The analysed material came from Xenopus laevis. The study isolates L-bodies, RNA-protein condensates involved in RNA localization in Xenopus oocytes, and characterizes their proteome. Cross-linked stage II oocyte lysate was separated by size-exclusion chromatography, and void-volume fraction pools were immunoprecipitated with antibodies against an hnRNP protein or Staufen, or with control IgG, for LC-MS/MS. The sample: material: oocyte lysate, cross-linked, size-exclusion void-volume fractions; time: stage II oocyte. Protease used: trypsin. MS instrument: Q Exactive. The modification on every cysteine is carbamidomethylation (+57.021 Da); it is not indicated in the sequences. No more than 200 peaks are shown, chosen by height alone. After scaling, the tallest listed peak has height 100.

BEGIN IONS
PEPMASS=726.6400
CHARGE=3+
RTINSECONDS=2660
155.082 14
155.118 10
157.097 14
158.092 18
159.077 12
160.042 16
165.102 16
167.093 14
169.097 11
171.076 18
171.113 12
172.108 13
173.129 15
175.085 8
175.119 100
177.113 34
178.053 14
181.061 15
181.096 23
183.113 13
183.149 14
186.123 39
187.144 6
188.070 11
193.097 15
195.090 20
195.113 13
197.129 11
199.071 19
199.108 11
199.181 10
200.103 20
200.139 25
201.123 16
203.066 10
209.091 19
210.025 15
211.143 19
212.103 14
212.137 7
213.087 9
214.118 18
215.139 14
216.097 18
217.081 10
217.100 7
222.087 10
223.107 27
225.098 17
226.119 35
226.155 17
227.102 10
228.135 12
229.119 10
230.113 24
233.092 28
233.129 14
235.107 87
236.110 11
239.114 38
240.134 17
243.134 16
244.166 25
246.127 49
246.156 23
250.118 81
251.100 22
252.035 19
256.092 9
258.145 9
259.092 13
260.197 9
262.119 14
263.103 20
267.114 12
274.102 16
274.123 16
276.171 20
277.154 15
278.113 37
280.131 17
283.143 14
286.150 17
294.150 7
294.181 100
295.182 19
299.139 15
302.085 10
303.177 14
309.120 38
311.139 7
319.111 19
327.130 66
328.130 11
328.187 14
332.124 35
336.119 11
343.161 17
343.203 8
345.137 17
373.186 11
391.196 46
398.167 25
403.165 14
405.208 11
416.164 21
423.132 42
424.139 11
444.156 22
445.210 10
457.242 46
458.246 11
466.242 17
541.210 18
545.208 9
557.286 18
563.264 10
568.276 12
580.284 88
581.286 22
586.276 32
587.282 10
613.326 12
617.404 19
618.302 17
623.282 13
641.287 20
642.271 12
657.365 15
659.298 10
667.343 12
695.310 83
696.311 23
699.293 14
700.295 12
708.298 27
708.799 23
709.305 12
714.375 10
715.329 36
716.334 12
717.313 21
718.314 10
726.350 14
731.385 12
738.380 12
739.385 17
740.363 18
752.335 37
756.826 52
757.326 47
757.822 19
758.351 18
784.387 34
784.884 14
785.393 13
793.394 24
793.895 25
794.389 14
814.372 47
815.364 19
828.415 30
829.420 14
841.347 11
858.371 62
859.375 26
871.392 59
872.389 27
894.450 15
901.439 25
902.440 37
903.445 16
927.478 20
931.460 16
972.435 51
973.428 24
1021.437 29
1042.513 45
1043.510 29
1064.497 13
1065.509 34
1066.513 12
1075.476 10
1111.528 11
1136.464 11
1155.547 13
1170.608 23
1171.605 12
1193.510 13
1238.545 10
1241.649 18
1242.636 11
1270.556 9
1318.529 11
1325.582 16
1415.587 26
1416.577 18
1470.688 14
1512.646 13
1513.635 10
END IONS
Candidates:
#1 NYLASYGDTGDYYDNYQR: high
Modified residues: none | Chemical formula: C96H128N24O35 | Theoretical neutral mass: 2176.8974 Da | Error: +0.4 ppm | Share of listed intensity explained: 18% | Cleavages seen: 10 of 17 | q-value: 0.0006 | Observed mass: 2176.898 Da | Order not fixed by the main ion series: N1-Y2, A4-G10
Peak identities:
m/z 158.092: y1-NH3
m/z 175.119: y1
m/z 250.118: a2
m/z 256.092: int(GDT-H2O)
m/z 274.102: int(GDT)
m/z 278.113: b2
m/z 286.150: y2-NH3
m/z 303.177: y2
m/z 336.119: int(YGD)
m/z 373.186: b3-H2O
m/z 391.196: b3
m/z 445.210: b4-NH3
m/z 466.242: y3
m/z 580.284: y4
m/z 581.286: y4 13C
m/z 695.310: y5
m/z 696.311: y5 13C
m/z 841.347: y6-NH3
m/z 858.371: y6
m/z 859.375: y6 13C
m/z 1021.437: y7
m/z 1136.464: y8